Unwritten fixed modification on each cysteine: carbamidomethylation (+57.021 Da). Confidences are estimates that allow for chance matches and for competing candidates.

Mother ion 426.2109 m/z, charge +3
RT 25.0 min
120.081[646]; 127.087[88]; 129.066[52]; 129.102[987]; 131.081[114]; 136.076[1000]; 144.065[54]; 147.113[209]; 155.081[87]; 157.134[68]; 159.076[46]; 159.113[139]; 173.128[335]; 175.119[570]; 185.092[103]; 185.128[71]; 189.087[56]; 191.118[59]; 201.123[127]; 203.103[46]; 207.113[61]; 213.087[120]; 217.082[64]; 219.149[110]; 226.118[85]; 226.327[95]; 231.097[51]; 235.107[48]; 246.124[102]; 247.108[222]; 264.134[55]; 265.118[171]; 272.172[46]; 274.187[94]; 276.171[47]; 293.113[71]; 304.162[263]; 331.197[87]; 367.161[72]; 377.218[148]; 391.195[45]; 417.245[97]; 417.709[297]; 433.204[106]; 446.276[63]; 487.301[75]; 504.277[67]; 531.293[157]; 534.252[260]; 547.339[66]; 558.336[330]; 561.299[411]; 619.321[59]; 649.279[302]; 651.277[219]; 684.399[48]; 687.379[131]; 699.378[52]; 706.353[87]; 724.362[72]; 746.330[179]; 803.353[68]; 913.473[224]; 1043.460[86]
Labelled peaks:
120.081 → Imm-F
175.119 → y1
276.171 → b2
304.162 → y2
367.161 → internal-PGPD
377.218 → b3
433.204 → y3
531.293 → b5
534.252 → y4
649.279 → y5
746.330 → y6
803.353 → y7
Top candidate: KFTPGPDTEER, 99%
Modifications: none; Formula: C55H85N15O20; Calculated monoisotopic mass: 1275.6095 Da; Error: +1.0 ppm; Intensity explained: 27%; Bonds covered: 9 of 10; Protein: Thiamine-triphosphatase (Thtpa, Q8CGV7); Residues the ladder does not order: K1-F2

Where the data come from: This one is from Rattus norvegicus. The study asks how androgen deprivation by orchiectomy changes the visual cortex proteome of male Brown Norway rats. It also tests whether brain-targeted estradiol delivery from DHED prodrug eye drops reverses these changes. The discovery comparison is intact (naive) versus orchiectomized rats, n=5 each; a second set compares orchiectomized rats given DHED or vehicle eye drops for 21 days. Sample conditions: strain: Brown Norway; material: visual cortex; treatment: orchiectomy. Enzyme: trypsin. MS instrument: Orbitrap Exploris 480.